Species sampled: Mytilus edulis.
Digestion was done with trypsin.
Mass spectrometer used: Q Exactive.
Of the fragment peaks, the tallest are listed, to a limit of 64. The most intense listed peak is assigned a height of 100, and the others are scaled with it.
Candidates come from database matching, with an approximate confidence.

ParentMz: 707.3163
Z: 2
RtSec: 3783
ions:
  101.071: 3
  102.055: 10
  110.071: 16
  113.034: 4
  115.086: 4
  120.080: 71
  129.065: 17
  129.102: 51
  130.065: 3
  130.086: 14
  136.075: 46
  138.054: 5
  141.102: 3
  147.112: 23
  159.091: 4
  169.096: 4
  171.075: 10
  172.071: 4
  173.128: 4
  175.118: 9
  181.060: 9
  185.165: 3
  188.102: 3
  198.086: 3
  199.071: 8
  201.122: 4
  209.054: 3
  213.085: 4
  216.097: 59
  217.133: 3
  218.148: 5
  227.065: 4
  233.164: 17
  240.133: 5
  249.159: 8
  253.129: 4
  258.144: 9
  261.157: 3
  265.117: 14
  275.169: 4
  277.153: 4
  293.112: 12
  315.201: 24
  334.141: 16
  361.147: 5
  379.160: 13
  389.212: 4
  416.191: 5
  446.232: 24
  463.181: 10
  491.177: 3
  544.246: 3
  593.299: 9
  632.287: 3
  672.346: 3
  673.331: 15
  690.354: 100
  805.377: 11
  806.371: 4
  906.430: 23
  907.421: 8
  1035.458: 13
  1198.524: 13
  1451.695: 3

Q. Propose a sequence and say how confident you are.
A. TNYETDPFGNQK (confidence 99%)

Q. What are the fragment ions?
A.
y6	690.354
imm F	120.080
b2	216.097
y1-H2O	129.102
imm Y	136.075
y4	446.232
y8	906.430
y1	147.112
y6-NH3	673.331
y1-NH3	130.086
int. YE-CO	265.117
b3	379.160
y10	1198.524
y9	1035.458
int. YE	293.112
y7	805.377
imm E	102.055
y2-NH3	258.144
y5	593.299
b2-NH3	199.071
int. PFGN	416.191
b3-H2O	361.147
int. GN	172.071
y3	389.212
int. DP	213.085
y2	275.169
int. PFGNQ	544.246
a2	188.102
imm Q	101.071
b2-H2O	198.086
b4-NH3	491.177

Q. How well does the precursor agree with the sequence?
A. Calculated m/z: 707.3177; error: -2.0 ppm.

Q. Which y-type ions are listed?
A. y1, y2, y3, y4, y5, y6, y7, y8, y9 and y10.

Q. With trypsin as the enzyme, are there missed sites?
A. The peptide contains none.

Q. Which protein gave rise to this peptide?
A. SHSP domain-containing protein (MEDL_23235, A0A8S3RLT0), residues 89 to 100.